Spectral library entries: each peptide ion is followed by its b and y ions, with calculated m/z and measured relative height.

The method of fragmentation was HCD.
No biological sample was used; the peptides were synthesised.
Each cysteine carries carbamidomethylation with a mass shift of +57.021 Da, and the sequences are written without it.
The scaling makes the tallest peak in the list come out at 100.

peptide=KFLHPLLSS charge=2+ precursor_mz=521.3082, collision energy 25
1. 106.050 9 [y(1)]
2. 193.082 51 [y(2)]
3. 276.171 3 [b(2)]
4. 306.166 16 [y(3)]
5. 312.187 4 [b(5)++]
6. 368.729 36 [b(6)++]
7. 389.255 10 [b(3)]
8. 419.250 1 [y(4)]
9. 425.271 100 [b(7)++]
10. 468.787 82 [b(8)++]
11. 516.303 83 [y(5)]
12. 526.314 92 [b(4)]
13. 623.366 3 [b(5)]
14. 653.362 12 [y(6)]
15. 736.450 35 [b(6)]
16. 766.446 6 [y(7)]
17. 849.535 45 [b(7)]
18. 913.514 16 [y(8)]
19. 936.567 6 [b(8)]

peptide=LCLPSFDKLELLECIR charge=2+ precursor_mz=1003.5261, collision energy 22
1. 175.119 13 [y(1)]
2. 274.122 30 [b(2)]
3. 387.206 19 [b(3)]
4. 448.234 11 [y(3)]
5. 577.276 10 [y(4)]
6. 690.360 9 [y(5)]
7. 718.359 4 [b(6)]
8. 803.444 11 [y(6)]
9. 810.427 100 [y(13)++]
10. 833.386 11 [b(7)]
11. 866.969 37 [y(14)++]
12. 932.487 13 [y(7)]
13. 946.984 9 [y(15)++]
14. 1045.571 12 [y(8)]
15. 1074.565 6 [b(9)]
16. 1173.666 12 [y(9)]
17. 1203.608 7 [b(10)]
18. 1288.693 11 [y(10)]
19. 1316.692 5 [b(11)]
20. 1429.776 6 [b(12)]
21. 1435.761 6 [y(11)]
22. 1619.846 36 [y(13)]
23. 1732.930 5 [y(14)]

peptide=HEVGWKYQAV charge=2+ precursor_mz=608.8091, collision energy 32
1. 118.086 9 [y(1)]
2. 159.095 9 [immonium W]
3. 189.123 8 [y(2)]
4. 267.109 100 [b(2)]
5. 317.182 6 [y(3)]
6. 366.177 24 [b(3)]
7. 369.190 1 [b(6)++]
8. 423.199 12 [b(4)]
9. 450.722 10 [b(7)++]
10. 480.245 4 [y(4)]
11. 514.751 11 [b(8)++]
12. 550.270 10 [b(9)++]
13. 608.340 21 [y(5)]
14. 609.278 48 [b(5)]
15. 737.373 15 [b(6)]
16. 794.420 4 [y(6)]
17. 851.441 11 [y(7)]
18. 900.436 6 [b(7)]
19. 950.509 19 [y(8)]
20. 1028.495 4 [b(8)]
21. 1079.552 9 [y(9)]
22. 1099.532 1 [b(9)]

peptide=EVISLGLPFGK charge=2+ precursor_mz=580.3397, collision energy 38
1. 147.113 16 [y(1)]
2. 204.134 25 [y(2)]
3. 229.118 27 [b(2)]
4. 351.203 14 [y(3)]
5. 448.255 100 [y(4)]
6. 561.340 6 [y(5)]
7. 618.361 25 [y(6)]
8. 731.445 15 [y(7)]
9. 818.477 23 [y(8)]
10. 931.561 7 [y(9)]

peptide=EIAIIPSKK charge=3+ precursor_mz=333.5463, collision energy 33
1. 147.113 11 [y(1)]
2. 230.150 14 [y(4)++]
3. 243.134 11 [b(2)]
4. 275.208 19 [y(2)]
5. 286.692 2 [y(5)++]
6. 314.171 14 [b(3)]
7. 362.240 26 [y(3)]
8. 378.753 1 [y(7)++]
9. 427.255 1 [b(4)]
10. 459.293 100 [y(4)]
11. 572.377 18 [y(5)]
12. 685.461 1 [y(6)]
13. 756.498 1 [y(7)]